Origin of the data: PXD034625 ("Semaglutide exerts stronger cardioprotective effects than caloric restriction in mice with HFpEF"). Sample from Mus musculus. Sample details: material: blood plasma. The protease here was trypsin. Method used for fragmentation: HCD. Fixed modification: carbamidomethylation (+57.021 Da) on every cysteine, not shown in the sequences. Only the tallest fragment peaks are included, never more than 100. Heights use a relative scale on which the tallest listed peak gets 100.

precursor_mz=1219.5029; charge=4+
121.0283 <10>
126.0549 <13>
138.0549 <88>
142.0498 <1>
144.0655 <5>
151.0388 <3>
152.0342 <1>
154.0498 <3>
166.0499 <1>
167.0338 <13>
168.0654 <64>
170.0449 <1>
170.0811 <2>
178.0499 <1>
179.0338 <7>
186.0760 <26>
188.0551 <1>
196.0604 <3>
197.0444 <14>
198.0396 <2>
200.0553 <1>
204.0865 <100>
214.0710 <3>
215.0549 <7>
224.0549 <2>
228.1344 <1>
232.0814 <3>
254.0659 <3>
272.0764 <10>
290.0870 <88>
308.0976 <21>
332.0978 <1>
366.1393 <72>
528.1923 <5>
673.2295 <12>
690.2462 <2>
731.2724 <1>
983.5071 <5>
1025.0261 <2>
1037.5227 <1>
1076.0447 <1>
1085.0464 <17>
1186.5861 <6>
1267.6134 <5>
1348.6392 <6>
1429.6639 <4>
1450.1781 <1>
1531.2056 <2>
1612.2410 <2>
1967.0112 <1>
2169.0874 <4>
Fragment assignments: none made
Shortlist: no confident match